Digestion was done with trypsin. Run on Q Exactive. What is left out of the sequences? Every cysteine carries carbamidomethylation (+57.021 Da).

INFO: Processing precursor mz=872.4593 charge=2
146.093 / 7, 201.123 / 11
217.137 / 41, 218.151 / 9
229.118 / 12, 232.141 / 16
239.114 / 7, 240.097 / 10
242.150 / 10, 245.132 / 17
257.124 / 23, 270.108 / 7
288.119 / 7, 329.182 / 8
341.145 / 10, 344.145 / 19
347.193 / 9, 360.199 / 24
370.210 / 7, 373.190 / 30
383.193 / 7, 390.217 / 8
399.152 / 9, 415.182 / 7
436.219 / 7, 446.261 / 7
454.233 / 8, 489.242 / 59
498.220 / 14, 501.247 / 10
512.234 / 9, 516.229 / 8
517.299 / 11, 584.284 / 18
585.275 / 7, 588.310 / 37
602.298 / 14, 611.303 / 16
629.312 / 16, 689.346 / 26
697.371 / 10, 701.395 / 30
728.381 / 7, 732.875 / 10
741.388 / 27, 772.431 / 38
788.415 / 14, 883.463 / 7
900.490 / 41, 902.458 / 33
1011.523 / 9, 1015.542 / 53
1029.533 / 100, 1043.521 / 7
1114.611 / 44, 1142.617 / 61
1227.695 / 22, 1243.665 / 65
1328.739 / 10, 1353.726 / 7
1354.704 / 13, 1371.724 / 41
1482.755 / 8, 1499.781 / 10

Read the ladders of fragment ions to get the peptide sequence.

The precursor appears at m/z 872.4593 with charge 2+; its neutral mass is 1742.904 Da.

Starting from water plus a proton (19.018), the y series reads from the C-terminus:
y2 232.141: +213.123 = maybe G + R, or N + V; order not shown
y3 360.199: +128.058 = Q
y4 489.242: +129.043 = E
y5 588.310: +99.068 = V
y6 701.395: +113.085 = L/I
y7 772.431: +71.036 = A
y8 900.490: +128.059 = Q
y9 1029.533: +129.043 = E
y10 1142.617: +113.084 = L/I
y11 1243.665: +101.048 = T
y12 1371.724: +128.059 = Q
y13 1499.781: +128.057 = Q
Last y -> MH+ (whole peptide): 244.13 = maybe F + P, or L/I + M; order not shown

b-ion ladder, read starting at the N-terminus, from a single proton (1.007):
b2 245.132: +244.125 = maybe F + P, or L/I + M; order not shown
b3 373.190: +128.058 = Q
b4 501.247: +128.057 = Q
b5 602.298: +101.051 = T
b? 1043.521: +441.223 = a stretch that the mass alone does not identify

These steps get as far as {244.125}QQTLEQALVEQ{213.123}, leaving the gaps open. Leu and Ile weigh the same, so both are written L.

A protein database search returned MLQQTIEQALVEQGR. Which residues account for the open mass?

244.125 Da is ML, whose residues add up to 244.125.
213.123 Da is GR, whose residues add up to 213.123.
The peptide's calculated mass is 1742.899 Da.

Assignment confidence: 99%
Ions assigned:
ion	m/z
a2	217.137
y2	232.141
int LQ	242.150
b2	245.132
int QQ	257.124
y3	360.199
int LQQ	370.210
b3	373.190
y4	489.242
b4	501.247
b5-H2O	584.284
b5-NH3	585.275
y5	588.310
b5	602.298
b6-H2O	697.371
y6	701.395
y13-H2O++	741.388
y7	772.431
y8-NH3	883.463
y8	900.490
y9-H2O	1011.523
y9	1029.533
b9	1043.521
y10	1142.617
y11	1243.665
y12-NH3	1354.704
y12	1371.724
y13-NH3	1482.755
y13	1499.781
Probable co-eluting peptide: VEDATLVLNVGDAVEAK/2 at m/z 871.96, with y2 218.151, b2 229.118, b3 344.145, y3 347.193, b4 415.182, y4 446.261, b5 516.229, y5 517.299, b6 629.312, y7 689.346, b7 728.381, y8 788.415, y9 902.458, y10 1015.542, y11 1114.611, y12 1227.695, y13 1328.739